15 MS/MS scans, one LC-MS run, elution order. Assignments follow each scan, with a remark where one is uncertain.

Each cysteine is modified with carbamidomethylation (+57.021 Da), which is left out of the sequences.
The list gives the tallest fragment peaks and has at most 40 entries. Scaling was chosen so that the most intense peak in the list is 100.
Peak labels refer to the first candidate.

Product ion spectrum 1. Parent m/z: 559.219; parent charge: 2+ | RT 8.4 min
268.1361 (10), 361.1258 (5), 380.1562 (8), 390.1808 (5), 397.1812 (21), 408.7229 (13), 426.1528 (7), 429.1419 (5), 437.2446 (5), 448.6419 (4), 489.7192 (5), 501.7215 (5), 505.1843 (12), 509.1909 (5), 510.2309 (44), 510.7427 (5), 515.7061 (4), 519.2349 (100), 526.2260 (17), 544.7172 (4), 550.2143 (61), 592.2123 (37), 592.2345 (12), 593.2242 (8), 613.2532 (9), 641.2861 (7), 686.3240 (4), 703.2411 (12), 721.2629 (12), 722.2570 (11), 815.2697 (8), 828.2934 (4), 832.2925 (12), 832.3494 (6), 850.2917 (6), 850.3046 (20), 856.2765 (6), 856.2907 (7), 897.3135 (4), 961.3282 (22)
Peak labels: [(550.21, "precursor-H2O(2+)"), (510.23, "precursor-H3PO4(2+)"), (592.21, "y4"), (397.18, "b3"), (526.23, "b4"), (703.24, "y5-H2O"), (832.29, "y6-H2O"), (721.26, "y5"), (505.18, "y3"), (268.14, "b2"), (613.25, "b5"), (380.16, "b3-NH3"), (856.29, "b6"), (850.29, "y6"), (361.13, "y5(2+)"), (509.19, "b4-NH3"), (828.29, "a6")]
Best candidate: [-17.0265]-QREESY[+79.9663]SR, 99%
Modifications: cyclisation to pyroglutamate on the N-terminus and phosphorylation on Y6; Stretches of unproven order: Q1-R2, S7-R8

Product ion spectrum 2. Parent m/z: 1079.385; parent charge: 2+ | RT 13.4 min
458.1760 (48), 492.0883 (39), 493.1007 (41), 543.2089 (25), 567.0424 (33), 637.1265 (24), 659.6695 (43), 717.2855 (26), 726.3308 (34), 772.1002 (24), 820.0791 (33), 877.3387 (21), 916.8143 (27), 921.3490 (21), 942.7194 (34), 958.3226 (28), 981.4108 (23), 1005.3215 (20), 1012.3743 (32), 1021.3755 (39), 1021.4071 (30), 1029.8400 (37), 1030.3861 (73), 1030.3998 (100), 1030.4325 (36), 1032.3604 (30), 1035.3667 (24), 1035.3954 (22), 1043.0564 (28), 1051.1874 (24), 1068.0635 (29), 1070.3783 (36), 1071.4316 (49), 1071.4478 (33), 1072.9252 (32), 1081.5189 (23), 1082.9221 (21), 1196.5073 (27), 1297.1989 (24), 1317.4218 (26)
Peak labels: [(1030.40, "precursor-H3PO4(2+)"), (1070.38, "precursor-H2O(2+)"), (726.33, "y6"), (1317.42, "b11"), (1035.37, "b9")]
Best candidate: HIVS[+79.9663]NDSSDS[+79.9663]DDESHEPK, 20%; else HIVSNDS[+79.9663]SDS[+79.9663]DDESHEPK, 10%; else HIVS[+79.9663]NDSSDSDDES[+79.9663]HEPK, 10%; else HIVSNDSS[+79.9663]DS[+79.9663]DDESHEPK, 5%; else anything else, 55%
Localization is not certain.

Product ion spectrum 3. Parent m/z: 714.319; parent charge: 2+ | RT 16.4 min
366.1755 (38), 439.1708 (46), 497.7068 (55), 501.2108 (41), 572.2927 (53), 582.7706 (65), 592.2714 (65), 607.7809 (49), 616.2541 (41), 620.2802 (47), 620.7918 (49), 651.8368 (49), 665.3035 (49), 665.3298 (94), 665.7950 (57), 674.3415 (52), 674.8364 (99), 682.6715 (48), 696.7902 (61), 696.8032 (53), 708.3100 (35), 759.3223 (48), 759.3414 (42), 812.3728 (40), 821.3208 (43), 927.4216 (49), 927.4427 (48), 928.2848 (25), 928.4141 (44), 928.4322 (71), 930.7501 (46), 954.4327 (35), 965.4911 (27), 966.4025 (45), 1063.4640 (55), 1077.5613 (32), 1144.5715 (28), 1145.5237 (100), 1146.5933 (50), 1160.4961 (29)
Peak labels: [(665.33, "precursor-H3PO4(2+)"), (366.18, "b3"), (1077.56, "y11-H3PO4")]
Best candidate: DHLPPPSSAS[+79.9663]PSR, 30%; else DHLPPPSS[+79.9663]ASPSR, 10%; else DHLPPPSSASPS[+79.9663]R, 10%; else DHLPPPS[+79.9663]SASPSR, 10%; else anything else, 40%
Localization is not certain.

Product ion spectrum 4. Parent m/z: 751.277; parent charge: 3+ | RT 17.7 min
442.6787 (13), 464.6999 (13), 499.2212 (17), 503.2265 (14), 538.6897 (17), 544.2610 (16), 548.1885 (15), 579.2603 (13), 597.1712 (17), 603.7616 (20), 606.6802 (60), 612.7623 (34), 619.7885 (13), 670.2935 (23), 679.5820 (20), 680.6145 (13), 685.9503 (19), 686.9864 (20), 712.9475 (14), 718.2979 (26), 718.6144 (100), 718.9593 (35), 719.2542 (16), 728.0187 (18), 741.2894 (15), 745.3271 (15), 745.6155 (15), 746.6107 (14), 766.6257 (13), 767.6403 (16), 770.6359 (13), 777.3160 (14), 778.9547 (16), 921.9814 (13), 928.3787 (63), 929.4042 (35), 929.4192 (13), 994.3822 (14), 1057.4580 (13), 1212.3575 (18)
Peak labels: [(718.61, "precursor-H3PO4(3+)"), (928.38, "b8"), (612.76, "b11-H3PO4(2+)"), (670.29, "b12-H3PO4(2+)"), (597.17, "y9-H2O(2+)"), (464.70, "b8(2+)")]
Best candidate: TLHCEGTEINS[+79.9663]DDEQES[+79.9663]K, 60%; else anything else, 40%

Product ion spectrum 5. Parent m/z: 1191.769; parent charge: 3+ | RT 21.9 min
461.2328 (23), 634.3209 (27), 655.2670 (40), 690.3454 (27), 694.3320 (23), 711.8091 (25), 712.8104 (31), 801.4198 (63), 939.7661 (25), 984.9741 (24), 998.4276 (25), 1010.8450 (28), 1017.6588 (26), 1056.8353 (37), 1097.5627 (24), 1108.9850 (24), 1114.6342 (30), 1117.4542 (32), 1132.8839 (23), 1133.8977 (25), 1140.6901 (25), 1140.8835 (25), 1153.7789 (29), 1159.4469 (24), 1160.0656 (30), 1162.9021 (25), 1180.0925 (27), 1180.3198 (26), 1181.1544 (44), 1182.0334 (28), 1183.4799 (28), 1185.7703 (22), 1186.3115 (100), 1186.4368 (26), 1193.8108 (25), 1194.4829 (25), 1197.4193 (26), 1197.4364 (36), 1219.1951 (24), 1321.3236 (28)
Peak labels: [(1117.45, "y21-H3PO4(2+)"), (690.35, "y7"), (461.23, "y4"), (1185.77, "precursor-H2O(3+)")]
Best candidate: EGGGDSSASS[+79.9663]PTEEEQEQGEIGACS[+79.9663]DEGTAQEGK, 30%; else EGGGDSSAS[+79.9663]SPTEEEQEQGEIGACS[+79.9663]DEGTAQEGK, 10%; else EGGGDSS[+79.9663]ASSPTEEEQEQGEIGACS[+79.9663]DEGTAQEGK, 10%; else EGGGDS[+79.9663]SASSPTEEEQEQGEIGACS[+79.9663]DEGTAQEGK, 10%; else anything else, 40%
Localization is not certain.

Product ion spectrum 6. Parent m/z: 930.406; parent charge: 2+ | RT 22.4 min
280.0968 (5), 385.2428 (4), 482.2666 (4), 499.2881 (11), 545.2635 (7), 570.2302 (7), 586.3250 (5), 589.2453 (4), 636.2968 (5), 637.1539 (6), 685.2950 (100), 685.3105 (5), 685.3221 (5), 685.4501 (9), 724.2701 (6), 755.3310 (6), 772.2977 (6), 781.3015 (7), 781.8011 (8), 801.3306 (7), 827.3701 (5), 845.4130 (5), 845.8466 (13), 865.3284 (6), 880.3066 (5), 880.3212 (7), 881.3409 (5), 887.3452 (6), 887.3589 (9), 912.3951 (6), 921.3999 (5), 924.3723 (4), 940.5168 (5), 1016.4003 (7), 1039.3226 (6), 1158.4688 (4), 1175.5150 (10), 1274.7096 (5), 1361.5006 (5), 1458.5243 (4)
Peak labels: [(685.30, "y5"), (499.29, "b5"), (1175.52, "b11"), (887.36, "y7"), (570.23, "y4-H2O"), (1016.40, "y8"), (827.37, "b8-NH3"), (586.33, "b6"), (1361.50, "y11"), (921.40, "precursor-H2O(2+)"), (482.27, "b5-NH3"), (385.24, "b4"), (1158.47, "b11-NH3"), (1458.52, "y12-NH3")]
Best candidate: VATLNSEEESDPPTY[+79.9663]K, 85%; else anything else, 15%
Modifications: phosphorylation on Y15; Stretches of unproven order: V1-L4, S10-D11, P12-K16

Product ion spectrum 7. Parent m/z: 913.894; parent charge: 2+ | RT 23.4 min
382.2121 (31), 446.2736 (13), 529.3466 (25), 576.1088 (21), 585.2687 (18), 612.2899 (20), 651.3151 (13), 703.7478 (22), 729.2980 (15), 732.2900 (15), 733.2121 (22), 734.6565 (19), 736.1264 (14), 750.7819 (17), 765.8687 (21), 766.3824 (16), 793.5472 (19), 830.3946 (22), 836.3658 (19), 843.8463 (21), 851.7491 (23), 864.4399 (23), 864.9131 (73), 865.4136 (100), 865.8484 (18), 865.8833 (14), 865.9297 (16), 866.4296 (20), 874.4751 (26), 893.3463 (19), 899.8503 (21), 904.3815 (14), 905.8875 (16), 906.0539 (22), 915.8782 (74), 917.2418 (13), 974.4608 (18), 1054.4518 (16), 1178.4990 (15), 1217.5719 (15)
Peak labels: [(865.41, "precursor-H3PO4(2+) isotope"), (864.91, "precursor-H3PO4(2+)"), (830.39, "y15(2+)"), (765.87, "y14(2+)"), (585.27, "b5-H3PO4")]
Best candidate: S[+79.9663]ETRENGVTDDLDAPK, 60%; else anything else, 40%

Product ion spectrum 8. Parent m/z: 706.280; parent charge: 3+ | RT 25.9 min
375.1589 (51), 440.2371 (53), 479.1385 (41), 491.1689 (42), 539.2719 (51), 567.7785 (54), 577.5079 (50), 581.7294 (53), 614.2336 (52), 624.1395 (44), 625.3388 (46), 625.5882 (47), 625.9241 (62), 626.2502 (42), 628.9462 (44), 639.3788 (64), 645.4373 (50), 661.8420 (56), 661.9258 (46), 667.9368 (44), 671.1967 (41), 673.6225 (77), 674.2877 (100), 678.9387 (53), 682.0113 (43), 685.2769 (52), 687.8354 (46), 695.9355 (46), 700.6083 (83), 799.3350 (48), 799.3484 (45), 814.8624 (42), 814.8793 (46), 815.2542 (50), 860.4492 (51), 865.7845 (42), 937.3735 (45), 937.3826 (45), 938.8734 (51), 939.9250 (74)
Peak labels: [(700.61, "precursor-NH3(3+)"), (673.62, "precursor-H3PO4(3+)"), (799.34, "y14(2+)"), (625.34, "y5"), (937.37, "y16(2+)"), (667.94, "y17(3+)"), (814.86, "y15-H3PO4(2+)")]
Best candidate: DQM[+15.9949]EGS[+79.9663]PNSSESFEHIAR, 25%; else DQM[+15.9949]EGSPNSSES[+79.9663]FEHIAR, 15%; else DQM[+15.9949]EGSPNSS[+79.9663]ESFEHIAR, 10%; else DQM[+15.9949]EGSPNS[+79.9663]SESFEHIAR, 10%; else anything else, 40%
Localization is not certain.

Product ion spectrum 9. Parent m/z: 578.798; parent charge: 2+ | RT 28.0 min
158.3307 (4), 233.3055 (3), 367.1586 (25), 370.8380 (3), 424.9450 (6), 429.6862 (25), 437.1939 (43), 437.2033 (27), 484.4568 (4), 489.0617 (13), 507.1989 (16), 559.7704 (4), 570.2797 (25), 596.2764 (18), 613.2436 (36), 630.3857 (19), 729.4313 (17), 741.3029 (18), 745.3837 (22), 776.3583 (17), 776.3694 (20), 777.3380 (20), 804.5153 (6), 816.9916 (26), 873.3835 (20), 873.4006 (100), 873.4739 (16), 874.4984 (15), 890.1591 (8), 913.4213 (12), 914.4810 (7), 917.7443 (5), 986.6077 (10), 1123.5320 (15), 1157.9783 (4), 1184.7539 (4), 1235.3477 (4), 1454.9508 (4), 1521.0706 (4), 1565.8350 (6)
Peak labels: [(613.24, "b5"), (570.28, "precursor-NH3(2+)"), (741.30, "b6"), (729.43, "y6")]
Best candidate: FIS[+79.9663]ANQLKR, 90%
Modifications: phosphorylation on S3; Stretches of unproven order: F1-S3, A4-N5, L7-R9

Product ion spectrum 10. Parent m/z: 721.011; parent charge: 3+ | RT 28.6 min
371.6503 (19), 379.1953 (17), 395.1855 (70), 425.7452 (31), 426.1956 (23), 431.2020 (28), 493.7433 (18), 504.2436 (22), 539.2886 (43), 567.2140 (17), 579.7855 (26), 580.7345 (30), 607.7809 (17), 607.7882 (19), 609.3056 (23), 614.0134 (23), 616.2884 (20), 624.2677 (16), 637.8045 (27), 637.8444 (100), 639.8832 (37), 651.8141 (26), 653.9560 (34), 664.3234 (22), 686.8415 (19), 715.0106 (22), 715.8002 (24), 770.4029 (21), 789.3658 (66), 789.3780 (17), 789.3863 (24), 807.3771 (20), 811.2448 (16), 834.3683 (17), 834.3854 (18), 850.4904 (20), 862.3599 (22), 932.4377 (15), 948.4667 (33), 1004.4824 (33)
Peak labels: [(637.84, "b14-H3PO4(2+)"), (395.19, "y9(2+)"), (1004.48, "b10"), (789.39, "y18-NH3(2+)"), (664.32, "y15(2+)"), (715.01, "precursor-H2O(3+)"), (807.38, "b17(2+)"), (607.79, "y14(2+)"), (686.84, "b14(2+)"), (493.74, "b10-H2O(2+)"), (567.21, "b5"), (789.38, "y9"), (834.37, "b8"), (932.44, "y21-H3PO4(2+)")]
Best candidate: KAS[+79.9663]AEGPLLGPEAAPSGEGAGSK, 90%
Modifications: phosphorylation on S3; Stretches of unproven order: K1-E5, G6-L8, P11-A14, P15-G17, E18-K23

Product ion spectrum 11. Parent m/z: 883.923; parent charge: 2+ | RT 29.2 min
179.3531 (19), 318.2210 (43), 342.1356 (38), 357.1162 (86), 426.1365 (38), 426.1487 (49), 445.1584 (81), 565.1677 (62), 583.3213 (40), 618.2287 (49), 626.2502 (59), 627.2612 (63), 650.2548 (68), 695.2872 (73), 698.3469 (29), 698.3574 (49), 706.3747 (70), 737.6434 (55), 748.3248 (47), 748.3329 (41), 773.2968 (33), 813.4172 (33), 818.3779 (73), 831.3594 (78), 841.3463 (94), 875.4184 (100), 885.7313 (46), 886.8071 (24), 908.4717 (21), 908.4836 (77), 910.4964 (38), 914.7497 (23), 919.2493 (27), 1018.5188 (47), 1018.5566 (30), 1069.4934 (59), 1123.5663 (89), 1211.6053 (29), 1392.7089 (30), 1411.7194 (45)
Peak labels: [(875.42, "precursor-NH3(2+)"), (841.35, "b7-H2O"), (1123.57, "y10"), (357.12, "b2"), (908.48, "y8"), (818.38, "y14-H2O(2+)"), (626.25, "b5-H2O"), (1069.49, "b9"), (1018.52, "y9-H2O"), (583.32, "y5"), (426.14, "b3-H2O"), (1392.71, "y13-H2O"), (698.35, "y6")]
Best candidate: IY[+79.9663]SLSSQPIDHEGIK, 90%
Modifications: phosphorylation on Y2; Stretches of unproven order: I1-Y2, S3-S5, S6-Q7, P8-I9, H11-K15

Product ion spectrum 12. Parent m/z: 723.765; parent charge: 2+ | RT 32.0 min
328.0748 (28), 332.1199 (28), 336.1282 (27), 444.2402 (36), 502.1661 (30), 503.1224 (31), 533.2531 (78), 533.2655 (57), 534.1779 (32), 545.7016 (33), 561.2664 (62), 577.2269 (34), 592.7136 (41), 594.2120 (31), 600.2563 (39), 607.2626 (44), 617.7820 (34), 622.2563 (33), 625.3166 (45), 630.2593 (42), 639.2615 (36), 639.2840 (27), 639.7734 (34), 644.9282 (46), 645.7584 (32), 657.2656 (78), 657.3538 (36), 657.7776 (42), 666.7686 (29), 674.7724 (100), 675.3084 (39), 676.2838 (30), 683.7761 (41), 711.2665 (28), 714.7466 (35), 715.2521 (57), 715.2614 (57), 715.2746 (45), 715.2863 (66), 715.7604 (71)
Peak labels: [(674.77, "precursor-H3PO4(2+)"), (715.25, "precursor-NH3(2+)"), (714.75, "precursor-H2O(2+)"), (503.12, "b4"), (336.13, "b3")]
Best candidate: [-17.0265]-QHSS[+79.9663]DSFDDAFK, 45%; else [-17.0265]-QHSSDS[+79.9663]FDDAFK, 10%; else anything else, 45%
Localization is not certain.

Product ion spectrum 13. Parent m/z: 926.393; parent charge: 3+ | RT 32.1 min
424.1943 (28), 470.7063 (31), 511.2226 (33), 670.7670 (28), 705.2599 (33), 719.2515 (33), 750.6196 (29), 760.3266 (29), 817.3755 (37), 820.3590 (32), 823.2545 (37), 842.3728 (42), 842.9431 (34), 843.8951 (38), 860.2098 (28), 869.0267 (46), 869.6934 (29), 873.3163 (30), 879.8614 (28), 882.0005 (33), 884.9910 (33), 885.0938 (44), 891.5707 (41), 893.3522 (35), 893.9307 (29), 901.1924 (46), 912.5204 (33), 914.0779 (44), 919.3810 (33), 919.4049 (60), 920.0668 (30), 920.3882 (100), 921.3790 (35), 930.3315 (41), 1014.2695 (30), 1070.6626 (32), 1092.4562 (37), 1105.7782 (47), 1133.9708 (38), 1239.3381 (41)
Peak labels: [(920.39, "precursor-H2O(3+)"), (869.03, "y22(3+)"), (1133.97, "y19(2+)"), (511.22, "b5"), (820.36, "y7-NH3"), (424.19, "b4")]
Best candidate: TAHNSEADLEESFNEHELEPSS[+79.9663]PK, 30%; else TAHNSEADLEESFNEHELEPS[+79.9663]SPK, 20%; else TAHNSEADLEES[+79.9663]FNEHELEPSSPK, 5%; else anything else, 45%
Localization is not certain.

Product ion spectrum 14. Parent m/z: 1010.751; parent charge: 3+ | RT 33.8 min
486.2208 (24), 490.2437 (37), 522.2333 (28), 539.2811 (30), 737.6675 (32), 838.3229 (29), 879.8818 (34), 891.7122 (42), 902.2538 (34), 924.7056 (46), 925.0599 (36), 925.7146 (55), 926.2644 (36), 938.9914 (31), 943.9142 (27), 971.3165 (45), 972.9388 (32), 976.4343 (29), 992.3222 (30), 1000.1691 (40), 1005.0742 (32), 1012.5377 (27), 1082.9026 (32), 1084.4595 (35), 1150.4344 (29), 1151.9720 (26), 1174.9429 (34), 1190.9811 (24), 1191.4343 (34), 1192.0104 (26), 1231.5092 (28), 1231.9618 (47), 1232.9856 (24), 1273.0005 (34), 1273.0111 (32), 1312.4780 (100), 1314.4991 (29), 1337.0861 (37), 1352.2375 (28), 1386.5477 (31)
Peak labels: [(1337.09, "y24-H3PO4(2+)"), (1174.94, "y20(2+)"), (1273.01, "y22(2+)"), (1005.07, "precursor-NH3(3+)"), (943.91, "b17(2+)"), (1190.98, "b21(2+)"), (486.22, "b5")]
Best candidate: SATPEPVTDNRDVEDMELS[+79.9663]DVEDDGSK, 45%; else SATPEPVT[+79.9663]DNRDVEDMELSDVEDDGSK, 5%; else anything else, 50%
Localization is not certain.

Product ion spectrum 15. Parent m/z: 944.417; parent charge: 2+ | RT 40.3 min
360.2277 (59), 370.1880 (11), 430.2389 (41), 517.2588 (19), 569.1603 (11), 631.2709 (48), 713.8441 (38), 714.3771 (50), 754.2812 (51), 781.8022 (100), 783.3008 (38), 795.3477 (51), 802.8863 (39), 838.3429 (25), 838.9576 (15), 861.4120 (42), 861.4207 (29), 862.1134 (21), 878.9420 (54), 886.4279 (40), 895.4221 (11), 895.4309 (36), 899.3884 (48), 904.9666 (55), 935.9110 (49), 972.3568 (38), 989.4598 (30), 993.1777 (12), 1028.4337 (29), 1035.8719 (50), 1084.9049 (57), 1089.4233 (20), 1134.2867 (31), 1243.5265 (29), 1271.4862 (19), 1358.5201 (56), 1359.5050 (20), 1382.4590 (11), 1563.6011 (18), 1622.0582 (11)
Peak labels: [(781.80, "y14(2+)"), (1358.52, "y12"), (935.91, "precursor-NH3(2+)"), (899.39, "b8"), (430.24, "y4"), (895.43, "precursor-H3PO4(2+)"), (989.46, "y9"), (1028.43, "b9"), (838.34, "y15(2+)"), (1271.49, "y11")]
Best candidate: VLLGFSS[+79.9663]DESDVEASPR, 70%; else VLLGFSSDES[+79.9663]DVEASPR, 10%; else VLLGFS[+79.9663]SDESDVEASPR, 5%
Localization is not certain.

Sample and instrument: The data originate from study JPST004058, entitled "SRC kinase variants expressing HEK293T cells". The biological source of the sample is Homo sapiens. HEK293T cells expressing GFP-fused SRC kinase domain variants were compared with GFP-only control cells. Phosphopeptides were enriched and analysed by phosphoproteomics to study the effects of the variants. Conditions of this sample: strain: HEK293T; material: cell lysate; extract: TiO2 phosphopeptide enrichment. Enzyme used for proteolysis: trypsin.